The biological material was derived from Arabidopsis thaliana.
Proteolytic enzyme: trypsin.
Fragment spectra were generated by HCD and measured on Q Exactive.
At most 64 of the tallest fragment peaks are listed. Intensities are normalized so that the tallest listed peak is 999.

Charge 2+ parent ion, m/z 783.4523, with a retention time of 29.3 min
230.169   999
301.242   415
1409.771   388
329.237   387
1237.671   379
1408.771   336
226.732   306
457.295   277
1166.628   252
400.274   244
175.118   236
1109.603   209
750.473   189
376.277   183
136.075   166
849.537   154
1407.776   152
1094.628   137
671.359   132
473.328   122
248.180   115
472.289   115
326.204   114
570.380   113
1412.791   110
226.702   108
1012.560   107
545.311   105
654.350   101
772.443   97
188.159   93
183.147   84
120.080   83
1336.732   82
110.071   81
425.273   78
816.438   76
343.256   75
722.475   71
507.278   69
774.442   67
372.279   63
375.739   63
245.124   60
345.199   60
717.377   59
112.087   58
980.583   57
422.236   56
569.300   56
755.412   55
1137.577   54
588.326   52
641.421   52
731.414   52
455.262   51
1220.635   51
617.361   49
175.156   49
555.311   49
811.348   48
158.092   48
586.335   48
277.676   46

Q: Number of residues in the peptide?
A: 13 amino acid residues.

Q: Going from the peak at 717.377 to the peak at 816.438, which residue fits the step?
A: With a residue mass of 99.068, valine (V) matches the gap of 99.061.

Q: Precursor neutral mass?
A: 1564.890 Da, obtained as 2 × (m/z − 1.00728).

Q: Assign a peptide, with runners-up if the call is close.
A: {"(+229.16)-VAGPPVVMNPISR": "almost certain"}

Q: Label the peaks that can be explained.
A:
175.118,y1
472.289,y4
586.335,y5
717.377,y6
816.438,y7
1012.560,y9
1109.603,y10
555.311,y10 2+
1166.628,y11
1237.671,y12
329.237,b1
400.274,b2
457.295,b3
750.473,b6
849.537,b7
980.583,b8
1094.628,b9
158.092,y1-NH3
245.124,y2-NH3
455.262,y4-NH3
569.300,y5-NH3
1220.635,y12-NH3
301.242,a1
372.279,a2
722.475,a6
774.442,precursor-H2O 2+
112.087,Imm-R-NH3
230.169,whole tag

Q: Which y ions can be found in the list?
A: y1, y4, y5, y6, y7, y9, y10, y11 and y12.

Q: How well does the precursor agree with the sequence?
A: -3.9 ppm, based on a calculated m/z of 783.4554.